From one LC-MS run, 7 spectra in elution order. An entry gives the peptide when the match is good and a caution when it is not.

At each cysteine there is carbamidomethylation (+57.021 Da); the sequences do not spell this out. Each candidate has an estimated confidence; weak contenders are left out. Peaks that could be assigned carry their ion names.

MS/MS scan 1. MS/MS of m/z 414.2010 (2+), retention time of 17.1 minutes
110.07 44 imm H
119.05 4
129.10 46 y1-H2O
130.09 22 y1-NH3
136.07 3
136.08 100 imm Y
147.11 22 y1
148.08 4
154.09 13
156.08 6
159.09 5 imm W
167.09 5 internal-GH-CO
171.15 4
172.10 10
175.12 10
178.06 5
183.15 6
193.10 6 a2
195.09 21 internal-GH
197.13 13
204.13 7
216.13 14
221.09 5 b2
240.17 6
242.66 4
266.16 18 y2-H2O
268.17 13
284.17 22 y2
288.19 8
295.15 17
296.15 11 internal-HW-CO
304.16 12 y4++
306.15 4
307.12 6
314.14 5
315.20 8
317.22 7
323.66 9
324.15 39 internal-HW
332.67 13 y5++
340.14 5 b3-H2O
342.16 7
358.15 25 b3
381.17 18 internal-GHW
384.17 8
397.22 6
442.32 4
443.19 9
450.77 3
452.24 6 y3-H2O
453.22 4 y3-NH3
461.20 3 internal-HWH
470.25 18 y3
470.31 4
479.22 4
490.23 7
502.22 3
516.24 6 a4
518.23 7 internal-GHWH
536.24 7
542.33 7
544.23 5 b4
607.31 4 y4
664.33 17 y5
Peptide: YGHWHK
Assignment confidence: 98%
PTMs: none
Precursor error: -0.0 ppm
Matched intensity: 66%
Backbone bonds with an ion: 5 of 5
Protein's organism: Homo sapiens

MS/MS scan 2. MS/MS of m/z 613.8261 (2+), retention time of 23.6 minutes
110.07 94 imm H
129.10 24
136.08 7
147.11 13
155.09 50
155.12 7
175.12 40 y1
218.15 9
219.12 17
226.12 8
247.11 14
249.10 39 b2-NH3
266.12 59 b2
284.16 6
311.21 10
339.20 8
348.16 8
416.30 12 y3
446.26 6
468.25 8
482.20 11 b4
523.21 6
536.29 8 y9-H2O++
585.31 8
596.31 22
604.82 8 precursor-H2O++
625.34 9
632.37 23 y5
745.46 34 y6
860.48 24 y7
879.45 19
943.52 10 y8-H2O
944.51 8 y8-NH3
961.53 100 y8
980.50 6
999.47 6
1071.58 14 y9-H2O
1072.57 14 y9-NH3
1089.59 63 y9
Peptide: HQTN(+0.98)ISELKR
Assignment confidence: 99%
PTMs: deamidation on N4
Precursor error: -3.1 ppm
Matched intensity: 67%
Backbone bonds with an ion: 7 of 9
Protein's organism: Homo sapiens

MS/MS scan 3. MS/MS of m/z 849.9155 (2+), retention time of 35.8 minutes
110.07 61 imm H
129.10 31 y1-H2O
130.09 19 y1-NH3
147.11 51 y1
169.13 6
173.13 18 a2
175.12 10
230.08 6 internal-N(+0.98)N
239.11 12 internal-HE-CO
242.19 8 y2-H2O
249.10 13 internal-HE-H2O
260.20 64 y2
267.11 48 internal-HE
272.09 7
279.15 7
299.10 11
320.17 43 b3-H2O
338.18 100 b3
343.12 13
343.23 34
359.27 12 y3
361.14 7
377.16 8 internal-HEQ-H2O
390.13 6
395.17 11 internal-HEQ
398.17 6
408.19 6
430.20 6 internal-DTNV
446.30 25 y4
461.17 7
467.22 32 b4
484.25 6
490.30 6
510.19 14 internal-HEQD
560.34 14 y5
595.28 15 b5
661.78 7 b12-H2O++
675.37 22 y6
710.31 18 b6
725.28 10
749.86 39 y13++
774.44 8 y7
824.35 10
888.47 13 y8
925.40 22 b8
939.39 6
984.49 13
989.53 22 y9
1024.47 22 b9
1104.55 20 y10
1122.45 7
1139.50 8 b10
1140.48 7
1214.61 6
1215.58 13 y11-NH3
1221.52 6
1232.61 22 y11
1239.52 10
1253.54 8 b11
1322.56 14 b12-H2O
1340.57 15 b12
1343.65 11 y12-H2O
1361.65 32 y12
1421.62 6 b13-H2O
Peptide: SIHEQDTNVN(+0.98)NSVLK
Assignment confidence: 98%
PTMs: deamidation on N10
Precursor error: -3.3 ppm
Matched intensity: 82%
Backbone bonds with an ion: 13 of 14
Protein's organism: Homo sapiens

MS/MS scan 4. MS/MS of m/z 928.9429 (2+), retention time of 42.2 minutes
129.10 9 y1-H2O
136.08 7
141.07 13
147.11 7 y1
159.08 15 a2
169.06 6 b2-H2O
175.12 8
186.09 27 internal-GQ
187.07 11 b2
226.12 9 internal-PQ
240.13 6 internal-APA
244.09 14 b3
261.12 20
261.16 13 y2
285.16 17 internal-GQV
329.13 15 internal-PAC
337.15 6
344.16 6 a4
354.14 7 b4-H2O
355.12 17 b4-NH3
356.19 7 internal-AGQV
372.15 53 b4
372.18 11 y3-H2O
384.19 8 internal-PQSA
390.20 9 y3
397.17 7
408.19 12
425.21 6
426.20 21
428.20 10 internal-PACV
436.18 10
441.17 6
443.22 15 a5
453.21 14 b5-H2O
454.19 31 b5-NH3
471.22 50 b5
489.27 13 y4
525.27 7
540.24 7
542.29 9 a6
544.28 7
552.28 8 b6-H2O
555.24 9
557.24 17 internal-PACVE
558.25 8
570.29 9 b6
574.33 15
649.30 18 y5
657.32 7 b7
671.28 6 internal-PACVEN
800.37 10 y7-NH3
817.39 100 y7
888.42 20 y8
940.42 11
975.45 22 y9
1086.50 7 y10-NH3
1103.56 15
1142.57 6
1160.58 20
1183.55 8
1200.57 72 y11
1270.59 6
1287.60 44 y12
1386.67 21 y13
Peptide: N(+0.98)AGQVVSPQSAPACVENK
Assignment confidence: 95%
PTMs: deamidation on N1
Precursor error: -1.2 ppm
Matched intensity: 77%
Backbone bonds with an ion: 14 of 17
Protein's organism: Homo sapiens

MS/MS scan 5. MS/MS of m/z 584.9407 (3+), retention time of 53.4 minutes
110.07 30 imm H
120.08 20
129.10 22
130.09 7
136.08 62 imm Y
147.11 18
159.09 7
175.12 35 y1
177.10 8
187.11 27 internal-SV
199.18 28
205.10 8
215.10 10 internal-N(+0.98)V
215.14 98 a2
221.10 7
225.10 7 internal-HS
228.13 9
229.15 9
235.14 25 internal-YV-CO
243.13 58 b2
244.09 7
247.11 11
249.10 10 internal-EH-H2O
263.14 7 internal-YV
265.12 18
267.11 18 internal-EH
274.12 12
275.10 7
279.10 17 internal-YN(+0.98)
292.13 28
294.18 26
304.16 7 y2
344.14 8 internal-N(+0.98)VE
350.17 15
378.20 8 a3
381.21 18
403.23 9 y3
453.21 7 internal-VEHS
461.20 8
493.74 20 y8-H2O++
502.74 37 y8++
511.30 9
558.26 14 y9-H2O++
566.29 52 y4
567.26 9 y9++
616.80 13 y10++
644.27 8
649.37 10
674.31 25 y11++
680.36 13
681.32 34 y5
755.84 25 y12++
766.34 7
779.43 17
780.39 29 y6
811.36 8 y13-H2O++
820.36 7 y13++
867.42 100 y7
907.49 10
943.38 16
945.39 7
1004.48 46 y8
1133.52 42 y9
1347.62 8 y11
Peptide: IEYN(+0.98)VEHSVDYVER
Assignment confidence: 99%
PTMs: deamidation on N4
Precursor error: +0.0 ppm
Matched intensity: 70%
Backbone bonds with an ion: 13 of 13
Protein's organism: Homo sapiens

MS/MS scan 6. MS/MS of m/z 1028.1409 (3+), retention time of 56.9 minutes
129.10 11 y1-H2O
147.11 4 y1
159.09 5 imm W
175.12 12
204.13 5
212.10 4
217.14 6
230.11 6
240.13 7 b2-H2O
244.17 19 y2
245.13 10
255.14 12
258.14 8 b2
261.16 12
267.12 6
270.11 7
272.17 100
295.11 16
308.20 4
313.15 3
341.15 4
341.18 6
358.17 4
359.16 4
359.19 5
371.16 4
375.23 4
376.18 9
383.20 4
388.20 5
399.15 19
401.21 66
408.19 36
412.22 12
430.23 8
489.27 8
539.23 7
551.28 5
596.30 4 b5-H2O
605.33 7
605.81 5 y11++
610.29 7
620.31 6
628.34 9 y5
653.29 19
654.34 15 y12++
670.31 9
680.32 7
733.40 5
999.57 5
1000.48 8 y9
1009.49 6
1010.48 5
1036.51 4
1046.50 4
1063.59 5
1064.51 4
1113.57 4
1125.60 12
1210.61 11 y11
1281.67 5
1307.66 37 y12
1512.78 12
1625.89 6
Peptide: EKQDLGEEETEETQQPPLGGEEPTWPK with an M+1 precursor
Assignment confidence: 75%
Other candidates: EKQDLGEEETEETQ(+0.98)QPPLGGEEPTWPK, 5%; EKQDLGEEETEETQQ(+0.98)PPLGGEEPTWPK, 5%
Protein's organism: Homo sapiens

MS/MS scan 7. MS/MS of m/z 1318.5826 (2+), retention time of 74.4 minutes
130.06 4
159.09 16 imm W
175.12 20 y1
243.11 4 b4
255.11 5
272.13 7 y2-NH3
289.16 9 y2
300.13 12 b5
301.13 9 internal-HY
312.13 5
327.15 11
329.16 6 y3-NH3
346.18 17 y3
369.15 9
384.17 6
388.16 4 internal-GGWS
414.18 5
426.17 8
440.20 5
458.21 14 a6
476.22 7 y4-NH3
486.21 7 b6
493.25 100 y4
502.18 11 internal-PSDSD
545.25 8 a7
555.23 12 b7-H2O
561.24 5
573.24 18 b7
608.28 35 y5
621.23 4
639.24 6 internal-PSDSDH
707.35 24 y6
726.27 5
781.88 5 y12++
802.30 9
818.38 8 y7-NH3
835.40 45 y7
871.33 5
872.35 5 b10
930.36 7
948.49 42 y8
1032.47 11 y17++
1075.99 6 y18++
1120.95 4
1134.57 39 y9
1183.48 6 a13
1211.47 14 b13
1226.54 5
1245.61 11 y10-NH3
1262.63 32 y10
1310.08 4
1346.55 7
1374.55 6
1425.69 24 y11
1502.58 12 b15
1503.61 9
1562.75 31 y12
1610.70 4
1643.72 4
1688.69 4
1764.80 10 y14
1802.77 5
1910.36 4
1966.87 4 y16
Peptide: GGAGGWSPSDSDHYQWLQVDFGNR
Assignment confidence: 99%
PTMs: none
Precursor error: +1.1 ppm
Matched intensity: 81%
Backbone bonds with an ion: 18 of 23
Protein's organism: Homo sapiens

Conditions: Organism(s): Homo sapiens. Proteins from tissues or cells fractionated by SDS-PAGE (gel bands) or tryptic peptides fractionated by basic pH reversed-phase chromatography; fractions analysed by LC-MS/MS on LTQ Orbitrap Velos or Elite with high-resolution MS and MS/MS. The proteins underwent trypsin digestion. Fragmentation was carried out by HCD.